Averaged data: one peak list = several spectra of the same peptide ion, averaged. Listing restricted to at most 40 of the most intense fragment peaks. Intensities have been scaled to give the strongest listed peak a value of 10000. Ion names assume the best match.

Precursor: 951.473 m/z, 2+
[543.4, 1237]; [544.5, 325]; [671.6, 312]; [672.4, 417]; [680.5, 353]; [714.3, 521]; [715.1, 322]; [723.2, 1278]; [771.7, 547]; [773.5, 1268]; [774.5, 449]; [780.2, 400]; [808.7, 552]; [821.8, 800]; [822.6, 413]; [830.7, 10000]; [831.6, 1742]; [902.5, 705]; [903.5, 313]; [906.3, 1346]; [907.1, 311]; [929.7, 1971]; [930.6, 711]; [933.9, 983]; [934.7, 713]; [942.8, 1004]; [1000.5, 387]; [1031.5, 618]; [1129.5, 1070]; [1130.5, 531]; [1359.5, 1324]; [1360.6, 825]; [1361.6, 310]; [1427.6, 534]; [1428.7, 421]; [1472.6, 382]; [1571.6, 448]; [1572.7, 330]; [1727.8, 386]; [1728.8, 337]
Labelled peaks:
m/z 543.4: y(5)
m/z 672.4: y(6)
m/z 773.5: y(7)
m/z 902.5: y(8)
m/z 1031.5: y(9)
m/z 723.2: y(12)^2
m/z 830.7: y(14)^2
m/z 1000.5: b(8)
m/z 1129.5: b(9)
m/z 1359.5: b(11)
m/z 680.5: b(11)^2
m/z 1472.6: b(12)
m/z 1571.6: b(13)
m/z 1727.8: b(15)
m/z 1427.6: y(12)-NH3
m/z 942.8: precursor-H2O^2
m/z 544.5: y(5) isotope
m/z 774.5: y(7) isotope
m/z 903.5: y(8) isotope
m/z 1130.5: b(9) isotope
m/z 1360.6: b(11) isotope
m/z 1428.7: y(12)-NH3 isotope
m/z 1572.7: b(13) isotope
m/z 1728.8: b(15) isotope
Ranked matches:
  IETNPC[+57.0215]REETEIVVGR | 99%
Calculated monoisotopic mass: 1900.9313 Da
Explained intensity: 68%
Protein match: Vitellogenin-2 (VTG2, P02845)
Order taken from the database: I1-E2, T3-N4, P5-R7, V14-G15

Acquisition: Taxon: Gallus gallus. Peptide fragmentation: CID. Low-resolution MS/MS; allow 0.5 m/z on fragment masses.